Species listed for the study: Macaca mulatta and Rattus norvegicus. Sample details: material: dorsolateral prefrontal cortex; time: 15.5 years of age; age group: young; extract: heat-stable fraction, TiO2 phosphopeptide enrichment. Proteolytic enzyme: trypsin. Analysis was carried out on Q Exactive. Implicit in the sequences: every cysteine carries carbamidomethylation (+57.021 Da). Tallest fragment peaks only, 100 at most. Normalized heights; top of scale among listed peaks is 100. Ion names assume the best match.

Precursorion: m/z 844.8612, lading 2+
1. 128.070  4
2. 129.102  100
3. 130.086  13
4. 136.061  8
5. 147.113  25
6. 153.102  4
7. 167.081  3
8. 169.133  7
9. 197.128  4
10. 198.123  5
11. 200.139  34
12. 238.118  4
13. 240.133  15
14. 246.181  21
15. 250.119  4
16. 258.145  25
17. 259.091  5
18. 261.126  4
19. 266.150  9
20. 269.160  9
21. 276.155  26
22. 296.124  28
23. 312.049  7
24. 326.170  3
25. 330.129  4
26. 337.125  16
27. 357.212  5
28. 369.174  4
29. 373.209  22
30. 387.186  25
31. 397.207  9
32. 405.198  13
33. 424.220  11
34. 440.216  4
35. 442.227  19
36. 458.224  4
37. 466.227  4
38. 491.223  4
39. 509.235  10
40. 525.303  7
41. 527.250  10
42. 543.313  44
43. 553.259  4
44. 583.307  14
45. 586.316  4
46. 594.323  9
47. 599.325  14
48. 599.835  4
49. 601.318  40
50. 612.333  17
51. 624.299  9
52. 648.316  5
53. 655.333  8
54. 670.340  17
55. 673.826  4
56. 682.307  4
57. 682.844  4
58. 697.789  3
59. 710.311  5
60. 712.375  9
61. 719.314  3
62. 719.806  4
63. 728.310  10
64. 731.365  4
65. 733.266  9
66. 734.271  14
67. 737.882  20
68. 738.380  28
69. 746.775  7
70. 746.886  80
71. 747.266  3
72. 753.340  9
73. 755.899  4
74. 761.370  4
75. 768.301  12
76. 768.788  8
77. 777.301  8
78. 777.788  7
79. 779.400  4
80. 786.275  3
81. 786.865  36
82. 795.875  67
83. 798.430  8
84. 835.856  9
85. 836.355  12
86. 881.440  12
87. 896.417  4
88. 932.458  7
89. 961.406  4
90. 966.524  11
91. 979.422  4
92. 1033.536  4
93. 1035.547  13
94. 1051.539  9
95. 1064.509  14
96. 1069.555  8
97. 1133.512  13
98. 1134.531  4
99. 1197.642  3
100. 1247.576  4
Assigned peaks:
* 147.113 = y(1) +K
* 276.155 = y(2) +E
* 373.209 = y(3) +P
* 896.417 = y(7)
* 1064.509 = y(9) +PA
* 259.091 = b(2) +EE
* 330.129 = b(3) +A
* 458.224 = b(4) +K
* 129.102 = y(1)-H2O
* 130.086 = y(1)-NH3
* 258.145 = y(2)-H2O
* 442.227 = y(4)-H3PO4
* 798.430 = y(7)-H3PO4
* 966.524 = y(9)-H3PO4
* 440.216 = b(4)-H2O
* 527.250 = b(5)-H3PO4
* 624.299 = b(6)-H3PO4
* 1051.539 = b(10)-H3PO4
* 795.875 = precursor-H3PO4(2+)
* 835.856 = precursor-H2O(2+)
* 836.355 = precursor-NH3(2+)
* 357.212 = int. EVK
* 397.207 = int. PAEV
* 525.303 = int. PAEVK
Candidates, best first:
1. EEAKS(+79.97)PAEVKS(+79.97)PEK, very high
Theoretical neutral mass: 1687.7107 Da
Precursor mass error: -1.7 ppm
Explained intensity: 34%
Bonds covered: 8 of 13
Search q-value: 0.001